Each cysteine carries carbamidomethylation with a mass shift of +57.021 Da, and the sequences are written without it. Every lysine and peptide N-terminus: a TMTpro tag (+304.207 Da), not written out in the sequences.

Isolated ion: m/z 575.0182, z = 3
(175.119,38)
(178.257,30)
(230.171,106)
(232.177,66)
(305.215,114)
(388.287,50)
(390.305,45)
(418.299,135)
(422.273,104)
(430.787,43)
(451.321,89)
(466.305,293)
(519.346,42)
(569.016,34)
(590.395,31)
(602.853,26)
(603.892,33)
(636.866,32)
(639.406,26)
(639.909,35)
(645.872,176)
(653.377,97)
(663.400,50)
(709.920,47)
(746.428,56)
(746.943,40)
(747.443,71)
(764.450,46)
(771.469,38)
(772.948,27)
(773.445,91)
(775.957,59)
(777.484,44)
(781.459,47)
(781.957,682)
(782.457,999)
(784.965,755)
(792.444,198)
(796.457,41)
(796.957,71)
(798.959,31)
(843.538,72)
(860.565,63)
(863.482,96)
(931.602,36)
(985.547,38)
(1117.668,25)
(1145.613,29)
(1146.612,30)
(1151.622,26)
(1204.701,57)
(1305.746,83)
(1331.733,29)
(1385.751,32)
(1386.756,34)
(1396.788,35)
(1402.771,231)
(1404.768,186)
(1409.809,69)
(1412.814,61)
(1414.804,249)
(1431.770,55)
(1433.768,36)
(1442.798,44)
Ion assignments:
ion	m/z
y1 +K	451.321
y5	860.565
y5 2+	430.787
y6 +A	931.602
y6 2+	466.305
y8 +GE	1117.668
y9 +S	1204.701
y9 2+	602.853
y10 +T	1305.746
y10 2+	653.377
b1 +L	418.299
b2 +T	519.346
b4 +SG	663.400
b5 +E	792.444
b6 +A	863.482
b10 2+	636.866
y2-NH3	590.395
y5-NH3	843.538
y5-NH3 2+	422.273
a1	390.305
a5	764.450
p-H2O 3+	569.016
intact tag	305.215
Peptide call: LTSGEAPGVRK
Conf.: high
Mods: only the fixed ones; Molecular formula: C63[13C]14H133N17[15N]4O22; Theoretical neutral mass: 1722.0285 Da; Error: +2.5 ppm; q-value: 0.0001; Protein: Titin (Ttn, A2ASS6); Protein positions: 32316-32326; Organism: Mus musculus; Order not fixed by the main ion series: P7-R10

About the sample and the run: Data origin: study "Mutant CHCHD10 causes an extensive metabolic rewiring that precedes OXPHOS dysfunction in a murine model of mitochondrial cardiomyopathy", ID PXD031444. Taxon: Mus musculus. Experimental condition: material: heart. Digestion was done with trypsin. MS2 spectra: HCD, acquired on Orbitrap Fusion Lumos.